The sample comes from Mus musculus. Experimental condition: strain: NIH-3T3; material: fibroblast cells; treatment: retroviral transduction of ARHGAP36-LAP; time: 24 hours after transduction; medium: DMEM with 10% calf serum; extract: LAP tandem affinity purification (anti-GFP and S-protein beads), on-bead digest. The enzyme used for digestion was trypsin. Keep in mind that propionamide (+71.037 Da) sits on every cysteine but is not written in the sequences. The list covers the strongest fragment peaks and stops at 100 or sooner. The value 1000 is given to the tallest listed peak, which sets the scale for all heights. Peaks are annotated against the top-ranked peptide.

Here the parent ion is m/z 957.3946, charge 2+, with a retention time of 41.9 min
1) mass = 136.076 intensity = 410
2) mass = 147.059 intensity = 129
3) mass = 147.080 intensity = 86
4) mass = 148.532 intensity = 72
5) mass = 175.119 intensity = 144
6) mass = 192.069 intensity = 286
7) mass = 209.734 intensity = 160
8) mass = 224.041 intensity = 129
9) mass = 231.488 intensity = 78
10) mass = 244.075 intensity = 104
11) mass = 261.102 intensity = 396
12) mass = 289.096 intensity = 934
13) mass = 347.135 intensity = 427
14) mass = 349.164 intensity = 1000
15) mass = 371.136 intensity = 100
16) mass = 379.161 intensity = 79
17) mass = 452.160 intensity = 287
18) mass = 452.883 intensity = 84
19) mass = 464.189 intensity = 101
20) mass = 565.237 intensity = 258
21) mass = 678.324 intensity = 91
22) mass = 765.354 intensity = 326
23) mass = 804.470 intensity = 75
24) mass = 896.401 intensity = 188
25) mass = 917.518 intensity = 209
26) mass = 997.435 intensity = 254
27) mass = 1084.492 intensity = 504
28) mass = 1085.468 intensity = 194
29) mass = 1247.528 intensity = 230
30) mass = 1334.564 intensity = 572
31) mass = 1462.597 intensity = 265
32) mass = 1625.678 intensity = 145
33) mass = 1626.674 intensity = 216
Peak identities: 136.076 -> immonium Y | 175.119 -> y1 | 261.102 -> a2 | 289.096 -> b2 | 349.164 -> y2 | 379.161 -> internal-YQS | 452.160 -> b3 | 464.189 -> y3 | 565.237 -> y4 | 678.324 -> y5 | 765.354 -> y6 | 896.401 -> y7 | 997.435 -> y8 | 1084.492 -> y9 | 1247.528 -> y10 | 1334.564 -> y11 | 1625.678 -> y13 | 1626.674 -> y13+i
Peptide matches:
1. NCYQSYSTMSITDCR | confident, 99%
Theoretical neutral mass: 1912.7754 Da | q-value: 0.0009 | From protein: Ribonuclease pancreatic (RNASE1, P61823) | Organism: Bos taurus | Peptide ends: one end was not made by the enzyme